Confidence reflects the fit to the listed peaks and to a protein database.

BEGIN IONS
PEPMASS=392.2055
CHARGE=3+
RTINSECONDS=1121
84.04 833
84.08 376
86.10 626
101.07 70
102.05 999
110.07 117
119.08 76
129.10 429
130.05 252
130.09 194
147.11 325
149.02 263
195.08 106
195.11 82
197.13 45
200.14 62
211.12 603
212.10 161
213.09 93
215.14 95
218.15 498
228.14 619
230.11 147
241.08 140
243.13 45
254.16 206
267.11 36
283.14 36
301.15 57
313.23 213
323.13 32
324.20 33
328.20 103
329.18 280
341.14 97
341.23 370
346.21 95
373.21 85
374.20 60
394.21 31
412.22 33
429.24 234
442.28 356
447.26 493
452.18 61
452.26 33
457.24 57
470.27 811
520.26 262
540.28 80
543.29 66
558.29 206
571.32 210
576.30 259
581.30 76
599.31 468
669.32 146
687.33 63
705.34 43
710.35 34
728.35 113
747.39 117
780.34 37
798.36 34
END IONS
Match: ARLEEETQAK (99%)
PTMs: none | Elemental formula: C48H83N15O19 | Precursor mass error: -3.7 ppm | Matched intensity: 80% | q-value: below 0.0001 | Order not fixed by the main ion series: A1-R2
Assigned peaks: 84.04 [imm. E-18]; 84.08 [imm. K-17]; 86.10 [imm. L/I]; 101.07 [imm. Q]; 102.05 [imm. E]; 129.10 [y1-18]; 130.09 [y1-17]; 147.11 [y1]; 200.14 [y2-18]; 211.12 [b2-17]; 212.10 [int. TQ-18]; 215.14 [int. LE-28]; 218.15 [y2]; 228.14 [b2]; 230.11 [int. TQ]; 243.13 [int. LE]; 283.14 [int. TQA-18]; 301.15 [int. TQA]; 313.23 [a3]; 324.20 [b3-17]; 328.20 [y3-18]; 329.18 [y3-17]; 341.23 [b3]; 346.21 [y3]; 429.24 [y4-18]; 442.28 [a4]; 447.26 [y4]; 452.26 [b4-18]; 470.27 [b4]; 558.29 [y5-18]; 571.32 [a5]; 576.30 [y5]; 581.30 [b5-18]; 599.31 [b5]; 687.33 [y6-18]; 705.34 [y6]; 710.35 [b6-18]; 728.35 [b6]

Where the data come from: The sample was obtained from Schistosoma mansoni. Conditions of this sample: material: esophageal fragment of adult worm; time: adult, 45 days after mouse infection. The digesting enzyme was trypsin. Source instrument: Q Exactive HF.